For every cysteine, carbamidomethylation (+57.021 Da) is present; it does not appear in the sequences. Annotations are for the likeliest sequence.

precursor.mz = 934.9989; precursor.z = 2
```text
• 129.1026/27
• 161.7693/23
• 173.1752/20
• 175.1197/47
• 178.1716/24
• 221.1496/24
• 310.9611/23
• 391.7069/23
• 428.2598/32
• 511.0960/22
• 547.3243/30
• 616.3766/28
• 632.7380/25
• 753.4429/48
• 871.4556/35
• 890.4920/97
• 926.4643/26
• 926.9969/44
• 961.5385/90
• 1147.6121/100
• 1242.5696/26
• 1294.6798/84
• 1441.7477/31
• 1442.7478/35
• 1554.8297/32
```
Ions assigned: 175.12 (y1 +R) | 616.38 (y5) | 753.44 (y6 +H) | 890.49 (y7 +H) | 961.54 (y8 +A) | 1147.61 (y9 +W) | 1294.68 (y10 +F) | 1441.75 (y11 +F) | 1554.83 (y12 +L) | 1442.75 (y11 M+1)
Candidates, best first:
1. KGELFFWAHHQLTVR [99%]
PTMs: none
Mass error: -0.7 ppm
Explained intensity: 59%
Cleavages seen: 9 of 14
Precursor neutral mass: 1867.983 Da
Stretches of unproven order: K1-E3, Q11-V14

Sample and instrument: The protease used was trypsin. Mass spectrometer used: Q Exactive HF.